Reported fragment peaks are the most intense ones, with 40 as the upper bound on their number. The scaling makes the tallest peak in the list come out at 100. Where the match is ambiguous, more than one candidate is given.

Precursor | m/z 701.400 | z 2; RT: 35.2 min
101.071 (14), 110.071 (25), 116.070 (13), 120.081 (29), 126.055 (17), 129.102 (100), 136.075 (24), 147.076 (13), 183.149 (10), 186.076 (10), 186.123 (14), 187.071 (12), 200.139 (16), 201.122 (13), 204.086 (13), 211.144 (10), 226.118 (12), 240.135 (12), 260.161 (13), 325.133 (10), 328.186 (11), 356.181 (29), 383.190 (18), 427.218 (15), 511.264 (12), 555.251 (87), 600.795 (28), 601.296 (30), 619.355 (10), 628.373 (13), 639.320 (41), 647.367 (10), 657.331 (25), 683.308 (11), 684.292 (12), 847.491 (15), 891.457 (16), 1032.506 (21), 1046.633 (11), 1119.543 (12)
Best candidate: [Acetyl]-VDVAKTVTTGKLQ
ID confidence: 0.99
PTMs: acetylation on the N-terminus
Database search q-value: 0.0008
Protein: Conserved oligomeric Golgi complex subunit 3 (LOC103517909, A0A1S3DHN3)
Protein positions: 2-14
Protein's organism: Diaphorina citri
Measured neutral mass: 1400.785 Da
Fragment ions: b3 = 356.18, y8 = 847.49, b4 = 427.22, Q immonium = 101.07, b12++ = 628.37, y2 = 260.16, y1 = 147.08, y10 = 1046.63, a3 = 328.19, y6 = 647.37, b12-H2O++ = 619.36

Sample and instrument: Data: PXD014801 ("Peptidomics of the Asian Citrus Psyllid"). The sample under study is from Diaphorina citri. Digestion: none; peptides measured without protease treatment. The data come from Orbitrap Fusion Lumos.